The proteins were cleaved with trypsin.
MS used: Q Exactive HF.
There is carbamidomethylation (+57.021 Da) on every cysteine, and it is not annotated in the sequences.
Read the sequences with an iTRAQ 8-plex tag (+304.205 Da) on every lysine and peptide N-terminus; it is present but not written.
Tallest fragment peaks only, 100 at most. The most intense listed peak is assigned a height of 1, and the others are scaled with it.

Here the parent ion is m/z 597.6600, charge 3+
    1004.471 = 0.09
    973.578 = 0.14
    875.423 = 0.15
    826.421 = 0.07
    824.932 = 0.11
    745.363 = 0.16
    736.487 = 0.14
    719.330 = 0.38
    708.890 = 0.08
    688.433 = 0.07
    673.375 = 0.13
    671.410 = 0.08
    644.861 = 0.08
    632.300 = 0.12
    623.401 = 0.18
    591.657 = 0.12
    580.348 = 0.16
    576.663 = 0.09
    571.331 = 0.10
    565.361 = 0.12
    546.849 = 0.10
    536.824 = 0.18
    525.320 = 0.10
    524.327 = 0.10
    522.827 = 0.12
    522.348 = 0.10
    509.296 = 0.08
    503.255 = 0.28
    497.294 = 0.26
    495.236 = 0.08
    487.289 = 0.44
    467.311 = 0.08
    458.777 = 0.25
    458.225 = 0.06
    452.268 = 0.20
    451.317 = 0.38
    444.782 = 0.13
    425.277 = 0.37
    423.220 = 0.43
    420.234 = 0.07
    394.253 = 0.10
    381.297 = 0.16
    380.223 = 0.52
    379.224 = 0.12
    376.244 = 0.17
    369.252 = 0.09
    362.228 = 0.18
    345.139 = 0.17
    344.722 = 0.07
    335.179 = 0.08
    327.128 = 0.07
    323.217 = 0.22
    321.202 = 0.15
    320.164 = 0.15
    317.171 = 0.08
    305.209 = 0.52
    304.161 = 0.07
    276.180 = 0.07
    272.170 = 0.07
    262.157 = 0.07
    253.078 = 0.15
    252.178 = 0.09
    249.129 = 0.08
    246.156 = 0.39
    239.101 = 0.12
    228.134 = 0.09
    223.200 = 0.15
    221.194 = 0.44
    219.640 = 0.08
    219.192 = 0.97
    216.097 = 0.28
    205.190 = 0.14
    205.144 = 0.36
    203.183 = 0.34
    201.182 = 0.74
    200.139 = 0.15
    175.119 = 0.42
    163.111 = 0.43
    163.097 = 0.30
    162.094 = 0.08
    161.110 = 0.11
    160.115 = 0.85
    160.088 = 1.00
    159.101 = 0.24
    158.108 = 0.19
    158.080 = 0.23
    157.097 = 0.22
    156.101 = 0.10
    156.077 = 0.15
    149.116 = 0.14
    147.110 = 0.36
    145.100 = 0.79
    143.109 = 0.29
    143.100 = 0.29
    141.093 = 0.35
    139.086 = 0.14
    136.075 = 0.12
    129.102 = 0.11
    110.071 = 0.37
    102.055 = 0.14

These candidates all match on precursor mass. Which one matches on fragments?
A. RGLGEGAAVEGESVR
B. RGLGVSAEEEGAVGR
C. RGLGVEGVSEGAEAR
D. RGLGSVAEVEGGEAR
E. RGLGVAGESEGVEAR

C = RGLGVEGVSEGAEAR. b and y ions with a match: 3 for A, 5 for B, 18 for C, 5 for D and 7 for E.

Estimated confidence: 99%
Assigned peaks:
175.119	y(1)
246.156	y(2)
503.255	y(5)
632.300	y(6)
719.330	y(7)
875.423	y(9)
1004.471	y(10)
688.433	b(4)
344.722	b(4)²⁺
394.253	b(5)²⁺
458.777	b(6)²⁺
973.578	b(7)
487.289	b(7)²⁺
536.824	b(8)²⁺
580.348	b(9)²⁺
644.861	b(10)²⁺
673.375	b(11)²⁺
708.890	b(12)²⁺
671.410	b(4)-NH3
571.331	b(9)-H2O²⁺
591.657	prec-H2O³⁺
102.055	imm. E